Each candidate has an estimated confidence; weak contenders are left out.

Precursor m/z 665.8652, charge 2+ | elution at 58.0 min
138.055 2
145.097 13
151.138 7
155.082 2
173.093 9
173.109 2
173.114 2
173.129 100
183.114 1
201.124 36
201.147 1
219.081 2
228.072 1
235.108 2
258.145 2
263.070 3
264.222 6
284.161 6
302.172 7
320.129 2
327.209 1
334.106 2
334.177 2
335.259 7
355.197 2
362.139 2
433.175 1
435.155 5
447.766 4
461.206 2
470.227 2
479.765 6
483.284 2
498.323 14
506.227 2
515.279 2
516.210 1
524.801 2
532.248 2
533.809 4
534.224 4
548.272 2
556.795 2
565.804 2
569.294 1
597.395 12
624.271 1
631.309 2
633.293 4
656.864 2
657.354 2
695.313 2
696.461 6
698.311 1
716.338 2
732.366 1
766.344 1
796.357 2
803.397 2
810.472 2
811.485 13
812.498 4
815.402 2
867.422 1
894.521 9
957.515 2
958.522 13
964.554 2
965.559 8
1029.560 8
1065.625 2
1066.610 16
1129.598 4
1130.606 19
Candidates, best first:
1) TVTAM(ox)DVVYALK(+4) [0.99]
Modifications: oxidation on M5 and a SILAC label on K12
Precursor error: +0.5 ppm
Backbone bonds with an ion: 10 of 11
From protein: Histone H4 (H4C1, P62805)
Residues: 81-92
Precursor neutral mass: 1329.716 Da
Residues the ladder does not order: T1-V2
Peak identities: 173.13 a2; 201.12 b2; 1130.61 y10; 1066.61 y10-CH4SO; 498.32 y4; 958.52 y8; 145.10 int TA-CO; 811.49 y7; 597.40 y5; 894.52 y8-CH4SO; 173.09 int TA; 1029.56 y9; 965.56 y9-CH4SO; 151.14 y1; 335.26 y3; 302.17 b3; 284.16 b3-H2O; 696.46 y6; 479.77 y8^2; 264.22 y2; 435.16 int TAM(ox)D; 533.81 y10-CH4SO^2; 447.77 y8-CH4SO^2; 263.07 int M(ox)D; 515.28 y9^2; 355.20 b4-H2O; 219.08 int AM(ox); 235.11 int YA; 656.86 precursor-H2O^2; 657.35 precursor-NH3^2; 320.13 int TAM(ox); 461.21 int M(ox)DVV; 334.18 int VYA; 565.80 y10^2; 362.14 int M(ox)DV; 155.08 int TA-H2O; 815.40 b8-H2O; 334.11 int AM(ox)D; 483.28 y9-CH4SO^2; 183.11 b2-H2O; 433.18 int AM(ox)DV

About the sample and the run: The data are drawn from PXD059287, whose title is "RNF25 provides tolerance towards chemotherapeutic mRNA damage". Sample organism: Homo sapiens. The sample: strain: HAP1; material: cells; dose: 5 µM; time: 4 hours; extract: diGly (ubiquitin remnant) peptide enrichment. Proteins were proteolysed with trypsin. The spectra come from Q Exactive Plus, and fragmentation was by HCD.